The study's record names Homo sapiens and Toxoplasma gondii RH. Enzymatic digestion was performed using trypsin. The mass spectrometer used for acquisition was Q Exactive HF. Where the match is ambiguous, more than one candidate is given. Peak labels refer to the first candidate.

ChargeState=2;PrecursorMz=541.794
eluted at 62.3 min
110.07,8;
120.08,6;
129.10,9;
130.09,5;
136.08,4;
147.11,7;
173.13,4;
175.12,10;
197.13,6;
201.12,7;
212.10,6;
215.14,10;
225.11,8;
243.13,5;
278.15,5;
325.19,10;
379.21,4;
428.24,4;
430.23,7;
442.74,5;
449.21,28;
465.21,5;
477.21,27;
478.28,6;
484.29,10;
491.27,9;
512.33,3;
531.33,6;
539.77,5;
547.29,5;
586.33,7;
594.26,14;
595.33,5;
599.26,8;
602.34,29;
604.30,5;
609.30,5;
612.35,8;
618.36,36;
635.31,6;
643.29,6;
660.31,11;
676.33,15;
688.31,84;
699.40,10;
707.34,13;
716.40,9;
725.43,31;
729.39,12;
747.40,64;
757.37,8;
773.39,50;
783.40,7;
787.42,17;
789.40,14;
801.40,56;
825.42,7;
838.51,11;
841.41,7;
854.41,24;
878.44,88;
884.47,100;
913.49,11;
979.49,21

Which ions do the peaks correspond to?
175.12	y1+ +R
602.34	y4+ +QWI
787.42	y6+ +AN
884.47	y7+ +P
442.74	y7++
491.27	y8++ +P
609.30	b6+
278.15	b3-H2O+

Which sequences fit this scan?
{"TPPANQWIR": "99%"}

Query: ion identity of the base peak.
The signal at m/z 884.47 is annotated y7+: the last 7 residues (PANQWIR), charge 1+.

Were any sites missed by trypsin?
None present.